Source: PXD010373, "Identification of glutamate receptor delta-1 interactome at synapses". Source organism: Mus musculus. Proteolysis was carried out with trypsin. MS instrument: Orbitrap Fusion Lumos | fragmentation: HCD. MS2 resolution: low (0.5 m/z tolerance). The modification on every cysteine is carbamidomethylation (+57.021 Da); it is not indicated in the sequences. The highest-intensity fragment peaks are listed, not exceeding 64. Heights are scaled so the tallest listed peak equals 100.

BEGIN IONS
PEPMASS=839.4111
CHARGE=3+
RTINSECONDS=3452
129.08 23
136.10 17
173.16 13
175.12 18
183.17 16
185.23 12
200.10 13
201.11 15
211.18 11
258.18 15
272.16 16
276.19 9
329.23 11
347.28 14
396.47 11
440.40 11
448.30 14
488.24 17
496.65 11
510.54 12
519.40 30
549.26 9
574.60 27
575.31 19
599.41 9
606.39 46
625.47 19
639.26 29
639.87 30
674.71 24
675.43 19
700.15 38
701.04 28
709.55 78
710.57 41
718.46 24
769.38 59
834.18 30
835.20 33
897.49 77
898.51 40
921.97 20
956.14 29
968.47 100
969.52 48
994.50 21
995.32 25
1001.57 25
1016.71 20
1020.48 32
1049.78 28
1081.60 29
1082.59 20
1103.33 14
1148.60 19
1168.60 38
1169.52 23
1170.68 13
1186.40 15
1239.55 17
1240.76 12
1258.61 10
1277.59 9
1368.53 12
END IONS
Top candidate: YGPRGDAVGFQEASLAQYSATTAR
Assignment confidence: secure
Not ruled out: nothing close
Chemical formula: C109H166N32O37; Precursor error: +0.9 ppm; Share of listed intensity explained: 54%; Bond coverage: 12 of 23; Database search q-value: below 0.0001; Protein's organism: Mus musculus; Precursor neutral mass: 2515.211 Da
What each peak is: 968.47 is y9+, 709.55 is b14-H2O++, 897.49 is y8+, 769.38 is y7+, 969.52 is y9+ 13C, 606.39 is y6+, 898.51 is y8+ 13C, 1168.60 is y11+, 1020.48 is b10+, 519.40 is y5+, 639.26 is b12++, 1081.60 is y10+, 956.14 is b18++, 718.46 is b14++, 674.71 is b13++, 1169.52 is y11+ 13C, 1082.59 is y10+ 13C, 1148.60 is b11+ or y22++, 175.12 is y1+, 1239.55 is y12+, 136.10 is Y immonium, 347.28 is y3+, 448.30 is y4+, 329.23 is y3-H2O+, 1277.59 is b12+